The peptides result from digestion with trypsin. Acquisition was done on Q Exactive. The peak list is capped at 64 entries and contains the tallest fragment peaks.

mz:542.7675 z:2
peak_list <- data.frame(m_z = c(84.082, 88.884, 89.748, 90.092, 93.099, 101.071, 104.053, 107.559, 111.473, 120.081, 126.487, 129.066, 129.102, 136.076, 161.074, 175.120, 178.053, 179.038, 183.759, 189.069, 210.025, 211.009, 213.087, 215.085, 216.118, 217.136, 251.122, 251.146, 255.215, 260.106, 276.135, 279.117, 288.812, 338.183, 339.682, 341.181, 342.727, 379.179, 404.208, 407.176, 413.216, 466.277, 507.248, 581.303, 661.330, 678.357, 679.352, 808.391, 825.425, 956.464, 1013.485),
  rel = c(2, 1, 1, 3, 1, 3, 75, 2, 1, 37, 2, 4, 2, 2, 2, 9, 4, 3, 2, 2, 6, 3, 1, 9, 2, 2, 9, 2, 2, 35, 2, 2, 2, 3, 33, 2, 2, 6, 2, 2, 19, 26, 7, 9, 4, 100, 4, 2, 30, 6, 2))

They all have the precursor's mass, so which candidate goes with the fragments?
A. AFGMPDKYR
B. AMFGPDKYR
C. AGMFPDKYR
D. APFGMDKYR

Candidate C: AGMFPDKYR. Tally of matched b and y ions: 10 for A, 9 for B, 14 for C and 6 for D.

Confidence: 99%
What each peak is: 84.08 [immonium K-NH3]; 101.07 [a2]; 104.05 [immonium M]; 120.08 [immonium F]; 129.07 [b2]; 136.08 [immonium Y]; 161.07 [internal-GM-CO]; 175.12 [y1]; 189.07 [internal-GM]; 213.09 [internal-PD]; 251.12 [internal-MF-CO]; 260.11 [b3]; 279.12 [internal-MF]; 338.18 [y2]; 339.68 [y5++]; 341.18 [internal-PDK]; 379.18 [a4]; 404.21 [y6-H2O++]; 407.18 [b4]; 413.22 [y6++]; 466.28 [y3]; 507.25 [y8++]; 581.30 [y4]; 661.33 [y5-NH3]; 678.36 [y5]; 808.39 [y6-NH3]; 825.43 [y6]; 956.46 [y7]; 1013.49 [y8]